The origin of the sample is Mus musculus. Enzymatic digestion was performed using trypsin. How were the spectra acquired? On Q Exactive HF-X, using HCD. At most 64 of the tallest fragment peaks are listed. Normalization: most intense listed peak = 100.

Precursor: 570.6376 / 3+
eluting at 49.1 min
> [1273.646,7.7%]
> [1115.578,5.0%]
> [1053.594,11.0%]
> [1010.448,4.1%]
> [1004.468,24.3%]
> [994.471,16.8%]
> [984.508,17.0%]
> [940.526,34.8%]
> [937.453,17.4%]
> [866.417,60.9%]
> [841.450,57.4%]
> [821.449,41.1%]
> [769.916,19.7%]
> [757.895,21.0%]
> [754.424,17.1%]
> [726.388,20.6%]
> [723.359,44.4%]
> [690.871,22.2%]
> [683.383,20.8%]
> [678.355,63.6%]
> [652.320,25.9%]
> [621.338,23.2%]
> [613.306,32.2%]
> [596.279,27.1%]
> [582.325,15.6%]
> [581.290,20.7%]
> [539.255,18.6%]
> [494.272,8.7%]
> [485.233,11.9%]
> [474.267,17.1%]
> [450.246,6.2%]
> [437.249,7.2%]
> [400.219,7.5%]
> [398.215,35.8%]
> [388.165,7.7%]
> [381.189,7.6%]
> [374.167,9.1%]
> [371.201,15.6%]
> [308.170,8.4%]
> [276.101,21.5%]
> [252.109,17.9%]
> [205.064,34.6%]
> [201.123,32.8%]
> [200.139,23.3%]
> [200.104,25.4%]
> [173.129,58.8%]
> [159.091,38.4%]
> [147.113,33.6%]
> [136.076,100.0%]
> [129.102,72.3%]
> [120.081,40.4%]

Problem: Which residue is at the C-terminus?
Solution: Lysine, written K.

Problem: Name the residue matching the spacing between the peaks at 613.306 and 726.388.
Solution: Difference 113.082, in line with leucine or isoleucine (L/I) (residue mass 113.084).

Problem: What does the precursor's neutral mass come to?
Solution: 1708.891 Da; that is (m/z − 1.00728) times 3.

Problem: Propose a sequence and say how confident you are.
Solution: TVVHGLVDYIQNHSK (prob. 99%)

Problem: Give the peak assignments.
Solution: 136.08 -> Y immonium, 129.10 -> y1-H2O, 173.13 -> a2, 821.45 -> b8, 147.11 -> y1, 201.12 -> b2, 613.31 -> y5, 596.28 -> y5-NH3, 1004.47 -> y8, 726.39 -> y6, 984.51 -> b9, 371.20 -> y3, 494.27 -> b5, 308.17 -> int. HGL, 1273.65 -> y11, 437.25 -> b4
Likely co-fragmented peptide: M[+15.9949]GAGMGFGLER, 2+, precursor 571.26. Ions: 205.06 -> b2, 276.10 -> b3, 474.27 -> y4, 621.34 -> y5, 678.36 -> y6, 866.42 -> y8, 937.45 -> y9, 994.47 -> y10